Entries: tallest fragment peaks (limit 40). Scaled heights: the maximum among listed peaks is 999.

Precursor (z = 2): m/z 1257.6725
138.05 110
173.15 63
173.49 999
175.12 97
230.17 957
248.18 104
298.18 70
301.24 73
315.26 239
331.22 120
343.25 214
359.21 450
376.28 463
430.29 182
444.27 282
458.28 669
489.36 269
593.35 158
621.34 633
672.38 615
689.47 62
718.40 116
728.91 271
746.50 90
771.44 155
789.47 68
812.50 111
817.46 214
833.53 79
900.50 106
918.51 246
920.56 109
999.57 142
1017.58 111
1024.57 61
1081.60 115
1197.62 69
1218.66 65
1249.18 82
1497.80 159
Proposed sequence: (tmt)-VDIDVPDVDVHGPDWHLK(tmt) (confidence 99%)
Modified residues: a TMT 6/10/11-plex tag on the N-terminus and a TMT 6/10/11-plex tag on K18
Elemental formula: C109[13C]8H178N26[15N]2O33
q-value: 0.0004
Stretches of unproven order: V1-D2, I3-D4, P6-D9, P13-D14, W15-H16
Interpreted peaks:
230.17  whole tag
301.24  a(1)
376.28  y(1)
444.27  b(2)
489.36  y(2)
672.38  b(4)
771.44  b(5)
812.50  y(4)
1024.57  y(6)
1081.60  y(7)
1197.62  b(9)
1218.66  y(8)

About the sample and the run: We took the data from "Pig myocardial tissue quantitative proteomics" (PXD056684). The biological material was derived from Sus scrofa domesticus. Digestion was done with trypsin. How were the spectra acquired? On Orbitrap Fusion, using HCD.